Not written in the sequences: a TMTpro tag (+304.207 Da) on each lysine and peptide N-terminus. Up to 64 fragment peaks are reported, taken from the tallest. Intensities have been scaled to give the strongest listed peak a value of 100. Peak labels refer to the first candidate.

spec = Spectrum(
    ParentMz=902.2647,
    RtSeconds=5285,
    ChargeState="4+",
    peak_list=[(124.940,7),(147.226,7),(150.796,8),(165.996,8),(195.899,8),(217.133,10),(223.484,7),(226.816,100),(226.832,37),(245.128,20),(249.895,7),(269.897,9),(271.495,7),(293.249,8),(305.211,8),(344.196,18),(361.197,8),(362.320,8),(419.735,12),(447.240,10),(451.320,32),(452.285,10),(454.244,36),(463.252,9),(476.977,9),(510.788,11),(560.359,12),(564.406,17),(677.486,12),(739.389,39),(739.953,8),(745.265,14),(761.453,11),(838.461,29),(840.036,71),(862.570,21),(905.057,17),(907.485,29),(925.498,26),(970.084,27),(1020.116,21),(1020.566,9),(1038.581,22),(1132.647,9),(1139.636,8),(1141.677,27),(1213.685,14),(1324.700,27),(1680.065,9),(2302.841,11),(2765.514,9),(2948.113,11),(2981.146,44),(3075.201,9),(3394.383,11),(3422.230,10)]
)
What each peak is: 451.320 [y1 +K] | 564.406 [y2 +L] | 677.486 [y3 +L] | 862.570 [y5 +GQ] | 840.036 [y10++] | 560.359 [y10+++] | 970.084 [y12++ +ME] | 1141.677 [y15++ +PFV] | 761.453 [y15+++] | 452.285 [b1 +F] | 739.389 [b4 +TGE] | 838.461 [b5 +V] | 925.498 [b6 +S] | 1038.581 [b7 +L] | 1139.636 [b8 +T] | 1324.700 [b10 +GQ] | 907.485 [b6-H2O] | 1020.566 [b7-H2O] | 217.133 [internal PF-CO] | 245.128 [internal PF] | 344.196 [internal PFV]
Candidates, best first:
#1 FTGEVSLTGQPFVMEPSKTVGQLLK (99%)
Theoretical neutral mass: 3605.0360 Da; Mass error: -1.8 ppm; Backbone bonds with an ion: 13 of 24; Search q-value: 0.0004; Neutral mass: 3605.030 Da; Residues the ladder does not order: T2-E4, G9-Q10, P11-V13, M14-E15, P16-V20, G21-Q22

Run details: The protease used was trypsin. Instrument used: Orbitrap Fusion Lumos.